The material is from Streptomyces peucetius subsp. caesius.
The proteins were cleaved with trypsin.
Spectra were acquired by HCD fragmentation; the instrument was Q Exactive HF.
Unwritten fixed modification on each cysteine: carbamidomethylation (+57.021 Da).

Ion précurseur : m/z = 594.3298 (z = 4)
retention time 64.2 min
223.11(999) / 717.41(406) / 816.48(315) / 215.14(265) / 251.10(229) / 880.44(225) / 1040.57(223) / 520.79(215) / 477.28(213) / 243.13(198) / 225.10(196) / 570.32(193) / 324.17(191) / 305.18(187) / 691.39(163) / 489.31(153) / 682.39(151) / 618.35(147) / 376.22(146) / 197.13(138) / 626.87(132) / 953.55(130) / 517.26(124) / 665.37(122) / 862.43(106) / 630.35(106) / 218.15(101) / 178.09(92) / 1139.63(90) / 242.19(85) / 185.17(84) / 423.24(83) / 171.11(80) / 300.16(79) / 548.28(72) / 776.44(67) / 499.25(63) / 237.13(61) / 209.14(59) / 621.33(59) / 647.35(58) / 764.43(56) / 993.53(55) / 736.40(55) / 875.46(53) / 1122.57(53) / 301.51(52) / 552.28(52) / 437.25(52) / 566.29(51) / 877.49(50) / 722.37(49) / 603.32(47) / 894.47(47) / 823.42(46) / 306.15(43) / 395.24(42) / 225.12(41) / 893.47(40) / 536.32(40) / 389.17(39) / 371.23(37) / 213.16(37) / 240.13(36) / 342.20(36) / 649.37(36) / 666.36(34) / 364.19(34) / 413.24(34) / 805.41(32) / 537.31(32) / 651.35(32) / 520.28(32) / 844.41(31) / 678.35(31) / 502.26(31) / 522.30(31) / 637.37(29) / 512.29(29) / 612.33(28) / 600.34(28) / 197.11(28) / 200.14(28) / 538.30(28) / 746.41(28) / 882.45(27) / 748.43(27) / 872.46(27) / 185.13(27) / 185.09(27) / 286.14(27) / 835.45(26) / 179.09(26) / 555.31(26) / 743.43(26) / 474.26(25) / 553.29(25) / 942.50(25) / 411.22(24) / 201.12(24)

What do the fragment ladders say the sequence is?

The precursor is at m/z 594.3298, its charge is 4+, and its neutral mass is 2373.290 Da.

Series: y; read from: C-terminus; start: water plus a proton (19.018):
y2 218.15: +199.13 = a gap that may be A + K (this step gives no order)
y3 305.18: +87.03 = S
y4 376.22: +71.04 = A
y5 489.31: +113.09 = L/I
y6 618.35: +129.04 = E
y7 717.41: +99.06 = V
y8 816.48: +99.07 = V
y9 953.55: +137.07 = H
y10 1040.57: +87.02 = S
y11 1139.63: +99.06 = V
Delta mass, final y ion to intact peptide (MH+): 1234.67 = an unassigned stretch

b series, N-terminal end first, starting from the mass of a proton (1.007):
b2 251.10: +250.09 = a gap that may be S + Y (this step gives no order)
b3 364.19: +113.09 = L/I
b5 621.33: +257.14 = a gap that may be E + K, or R + T (this step gives no order)
b6 722.37: +101.04 = T
b7 823.42: +101.05 = T
b8 880.44: +57.02 = G
b9 993.53: +113.09 = L/I
b10 1122.57: +129.04 = E

Across the two ladders, b 1122.57 to the complement of y 1139.63: 113.10 = L/I

The steps fix {250.09}L{257.14}TTGLELVSHVVELAS{199.13}, where a mass stands for residues that they leave open. L stands for leucine or isoleucine, which have the same mass.

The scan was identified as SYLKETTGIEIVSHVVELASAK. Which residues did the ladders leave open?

The gap of 250.09 is SY, calculated 250.095.
The gap of 257.14 is KE, calculated 257.138.
The gap of 199.13 is AK, calculated 199.132.
Calculated mass 2373.279 Da; observed 2373.290 Da.

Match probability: 99%
Ions assigned: a2+ at 223.11; y7+ at 717.41; y8+ at 816.48; IE-CO internal at 215.14; b2+ at 251.10; b8+ at 880.44; y10+ at 1040.57; y10++ at 520.79; y9++ at 477.28; IE internal at 243.13; SH internal at 225.10; y11++ at 570.32; VSH internal at 324.17; y3+ at 305.18; y13++ at 691.39; y5+ at 489.31; y13-H2O++ at 682.39; y6+ at 618.35; y4+ at 376.22; y12++ at 626.87; y9+ at 953.55; b8-H2O+ at 862.43; y2+ at 218.15; y11+ at 1139.63; LK internal at 242.19; IV-CO internal at 185.17; VSHV internal at 423.24; GI internal at 171.11; GIE internal at 300.16; y15++ at 776.44; HV internal at 237.13; HV-CO internal at 209.14; b5+ at 621.33; b9+ at 993.53; b10+ at 1122.57; IVSH internal at 437.25; y17++ at 877.49; b6+ at 722.37; b5-H2O+ at 603.32; b7+ at 823.42; VSH-H2O internal at 306.15; IE-H2O internal at 225.12; ETTG internal at 389.17; LKE internal at 371.23; IV internal at 213.16; EIV internal at 342.20; b3+ at 364.19; GIEI internal at 413.24; b7-H2O+ at 805.41; y6-H2O+ at 600.34; y2-H2O+ at 200.14; LA internal at 185.13; y2-NH3+ at 201.12